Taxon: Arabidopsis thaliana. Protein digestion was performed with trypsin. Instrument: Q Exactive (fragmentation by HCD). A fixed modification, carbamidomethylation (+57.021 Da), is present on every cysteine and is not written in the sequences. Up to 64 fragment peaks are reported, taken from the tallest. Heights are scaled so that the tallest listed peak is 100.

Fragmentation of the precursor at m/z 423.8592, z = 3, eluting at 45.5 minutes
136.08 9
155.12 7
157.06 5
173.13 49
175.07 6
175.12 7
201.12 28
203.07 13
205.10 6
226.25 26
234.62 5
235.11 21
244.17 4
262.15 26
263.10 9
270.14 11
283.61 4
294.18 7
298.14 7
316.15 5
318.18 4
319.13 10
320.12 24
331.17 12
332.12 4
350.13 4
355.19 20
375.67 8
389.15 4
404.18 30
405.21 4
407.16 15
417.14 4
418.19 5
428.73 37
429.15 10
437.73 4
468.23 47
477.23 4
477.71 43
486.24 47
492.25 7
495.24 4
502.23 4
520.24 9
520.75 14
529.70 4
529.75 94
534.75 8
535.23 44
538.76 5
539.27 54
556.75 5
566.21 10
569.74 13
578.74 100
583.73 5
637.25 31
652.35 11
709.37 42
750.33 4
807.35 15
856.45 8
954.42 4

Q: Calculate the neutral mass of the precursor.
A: The expression (m/z − 1.00728) × 3 evaluates to 1268.556 Da.

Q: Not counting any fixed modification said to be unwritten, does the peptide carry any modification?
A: Yes - phosphorylation on S9.

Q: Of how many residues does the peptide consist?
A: A total of 11 residues.

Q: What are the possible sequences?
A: LSDFGLAHS[+79.9663]SR - very likely, 95%

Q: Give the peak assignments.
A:
175.12: y1
262.15: y2
429.15: y3
566.21: y4
283.61: y4 2+
637.25: y5
319.13: y5 2+
750.33: y6
375.67: y6 2+
807.35: y7
404.18: y7 2+
954.42: y8
477.71: y8 2+
535.23: y9 2+
578.74: y10 2+
201.12: b2
316.15: b3
520.24: b5
331.17: y3-H3PO4
468.23: y4-H3PO4
234.62: y4-H3PO4 2+
539.27: y5-H3PO4
270.14: y5-H3PO4 2+
652.35: y6-H3PO4
709.37: y7-H3PO4
355.19: y7-H3PO4 2+
856.45: y8-H3PO4
428.73: y8-H3PO4 2+
486.24: y9-H3PO4 2+
529.75: y10-H3PO4 2+
569.74: y10-H2O 2+
298.14: b3-H2O
502.23: b5-H2O
173.13: a2
492.25: a5
175.07: internal SD-CO
203.07: internal SD
205.10: internal FG
235.11: internal DF-CO
263.10: internal DF
318.18: internal FGL
320.12: internal DFG
332.12: internal SDF-H2O
350.13: internal SDF
407.16: internal SDFG

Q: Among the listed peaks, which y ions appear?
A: y1, y2, y3, y4, y5, y6, y7, y8, y9 and y10.

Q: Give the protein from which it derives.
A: Probable receptor-like protein kinase At1g49730 (At1g49730, Q9FX99), residues 467 to 477; number of other genes with the same peptide: 3.